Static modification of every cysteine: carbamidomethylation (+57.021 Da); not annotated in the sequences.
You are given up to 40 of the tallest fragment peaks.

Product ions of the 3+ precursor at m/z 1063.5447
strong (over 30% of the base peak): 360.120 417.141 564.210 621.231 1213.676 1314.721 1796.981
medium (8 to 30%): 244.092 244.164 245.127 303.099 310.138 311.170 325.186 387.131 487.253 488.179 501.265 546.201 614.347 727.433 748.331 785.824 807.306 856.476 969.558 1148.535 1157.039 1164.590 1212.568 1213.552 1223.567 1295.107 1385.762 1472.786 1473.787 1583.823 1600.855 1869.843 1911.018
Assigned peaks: 244.16 (y(2) +PK), 501.27 (y(4) +EQ), 614.35 (y(5) +I), 727.43 (y(6) +I), 856.48 (y(7) +E), 969.56 (y(8) +I), 1213.68 (y(10) +PF), 1314.72 (y(11) +T), 1385.76 (y(12) +A), 1472.79 (y(13) +S), 1600.86 (y(14) +Q), 1796.98 (y(16) +PV), 1911.02 (y(17) +N), 303.10 (b(2) +(+42.01)-ME), 360.12 (b(3) +G), 417.14 (b(4) +G), 564.21 (b(5) +F), 621.23 (b(6) +G), 807.31 (b(7) +W), 1583.82 (y(14)-17), 546.20 (b(5)-18), 244.09 (internal EGG), 245.13 (internal PF), 311.17 (internal NPV), 325.19 (internal LNP), 487.25 (internal PFIE), 1473.79 (y(13) M+1)
Ranked matches:
1. (+42.01)-MEGGFGWSLASLNPVQSATPFIEIIEQPK	0.90
Modified residues: acetylation on the N-terminus | Elemental formula: C146H222N34O44S | Theoretical neutral mass: 3187.5900 Da | Mass error: +7.0 ppm | Matched intensity: 79% | Backbone bonds with an ion: 19 of 28 | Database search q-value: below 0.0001 | Protein's organism: Sparus aurata | Measured neutral mass: 3187.612 Da

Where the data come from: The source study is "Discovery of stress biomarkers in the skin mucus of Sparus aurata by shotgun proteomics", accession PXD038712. The sample was taken from Sparus aurata. Recorded for this sample: material: skin mucus; treatment: hypoxia. The digesting enzyme was trypsin. Instrument for these spectra: Q Exactive.